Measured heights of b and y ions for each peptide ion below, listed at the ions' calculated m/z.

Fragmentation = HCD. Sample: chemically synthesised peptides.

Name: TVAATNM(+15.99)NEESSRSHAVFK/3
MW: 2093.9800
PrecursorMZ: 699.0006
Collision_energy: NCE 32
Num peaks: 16
147.11 8 y1
201.12 52 b2
272.16 24 b3
294.18 13 y2
343.20 3 b4
393.25 3 y3
464.29 3 y4
574.30 2 y10++
638.82 2 y11++
695.84 7 y12++
769.36 14 y13++
826.38 21 y14++
876.90 32 y15++
912.42 38 y16++
947.94 100 y17++
1018.54 3 y9

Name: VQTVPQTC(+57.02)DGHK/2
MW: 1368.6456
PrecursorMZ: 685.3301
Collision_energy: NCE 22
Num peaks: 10
228.13 24 b2
329.18 18 b3
428.25 20 b4
471.71 4 y8++
571.77 9 y10++
635.80 4 y11++
717.30 2 y6
942.41 100 y8
1041.48 6 y9
1142.53 21 y10

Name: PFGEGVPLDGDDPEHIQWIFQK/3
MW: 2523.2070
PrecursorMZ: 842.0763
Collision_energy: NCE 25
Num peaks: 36
147.11 7 y1
245.13 20 b2
268.17 8 y4++
275.17 4 y2
302.15 6 b3
422.24 10 y3
431.19 17 b4
488.21 6 b5
535.32 3 y4
550.31 6 y8++
587.28 45 b6
663.35 25 y10++
684.34 3 b7
720.87 19 y11++
778.38 2 y12++
781.84 4 b15++
797.42 2 b8
806.89 10 y13++
838.38 3 b16++
864.40 5 y14++
902.41 5 b17++
912.45 5 b9
920.95 4 y15++
969.47 100 b10
969.47 100 y16++
1019.01 5 y17++
1047.52 13 y18++
1051.99 4 b19++
1084.49 4 b11
1099.60 4 y8
1112.04 4 y19++
1140.55 27 y20++
1199.52 7 b12
1214.08 7 y21++
1325.70 7 y10
1440.73 3 y11

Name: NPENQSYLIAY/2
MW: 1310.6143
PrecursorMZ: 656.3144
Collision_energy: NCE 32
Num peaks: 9
182.08 100 y1
253.12 48 y2
341.15 10 b3
455.19 4 b4
583.25 13 b5
670.28 22 b6
833.34 38 b7
946.43 45 b8
1059.51 8 b9

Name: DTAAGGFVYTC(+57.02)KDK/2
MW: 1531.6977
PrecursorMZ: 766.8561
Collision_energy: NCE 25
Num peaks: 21
147.11 31 y1
217.08 17 b2
262.14 11 y2
288.12 53 b3
359.16 26 b4
416.18 15 b5
473.20 16 b6
587.78 28 y10++
620.27 20 b7
623.30 59 y11++
651.31 23 y5
658.82 82 y12++
709.34 41 y13++
719.34 12 b8
814.38 100 y6
913.44 35 y7
1060.51 23 y8
1117.53 27 y9
1174.56 64 y10
1245.59 31 y11
1316.63 10 y12

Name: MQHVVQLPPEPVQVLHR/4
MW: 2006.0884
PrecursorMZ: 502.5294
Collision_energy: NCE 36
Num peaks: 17
156.59 4 y2++
175.12 54 y1
312.18 24 y2
397.17 25 b3
424.76 58 y7++
425.26 59 y3
489.28 8 y8++
496.23 23 b4
524.33 35 y4
537.81 10 y9++
586.33 77 y10++
595.30 23 b5
652.39 48 y5
751.46 16 y6
848.51 100 y7
977.55 12 y8
1074.61 17 y9

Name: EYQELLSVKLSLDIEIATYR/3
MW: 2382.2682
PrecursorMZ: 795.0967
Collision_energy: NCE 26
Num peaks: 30
175.12 23 y1
293.11 14 b2
338.18 5 y2
421.17 12 b3
433.24 7 y7++
439.23 34 y3
510.27 63 y4
547.30 5 y9++
550.21 16 b4
623.35 71 y5
663.30 16 b5
711.40 33 y12++
752.39 100 y6
759.91 12 b13++
760.94 16 y13++
776.38 49 b6
804.45 67 y14++
816.45 5 b14++
861.00 100 y15++
865.48 43 y7
880.97 6 b15++
917.54 37 y16++
973.03 7 b17++
980.50 52 y8
982.06 51 y17++
1046.09 34 y18++
1093.59 21 y9
1180.62 21 y10
1293.70 13 y11
1518.81 5 b13

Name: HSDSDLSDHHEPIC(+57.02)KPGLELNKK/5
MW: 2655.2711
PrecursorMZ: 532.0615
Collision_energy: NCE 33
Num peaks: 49
147.11 19 y1
225.10 68 b2
251.67 5 y4++
271.60 2 b5++
275.21 7 y2
300.18 1 y8+++
316.19 1 y5++
340.13 24 b3
371.65 1 b7++
377.82 2 b10+++
389.25 13 y3
401.25 1 y7++
420.83 9 b11+++
427.16 12 b4
449.77 31 y8++
453.18 25 b12+++
466.27 18 y12+++
497.70 3 b9++
502.33 17 y4
513.82 7 y9++
542.18 100 b5
554.97 5 y14+++
566.23 14 b10++
593.83 25 y10++
600.66 9 y15+++
630.75 26 b11++
631.38 9 y5
638.28 2 b17+++
639.00 5 y16+++
650.38 5 y11++
655.27 13 b6
668.01 23 y17+++
675.97 1 b18+++
679.27 9 b12++
698.90 19 y12++
705.71 4 y18+++
718.99 3 b19+++
735.82 4 b13++
742.30 2 b7
763.42 2 y13++
801.48 7 y7
815.83 2 b14++
831.95 4 y14++
857.33 7 b8
898.54 46 y8
994.39 7 b9
1026.63 3 y9
1186.66 2 y10
1396.80 1 y12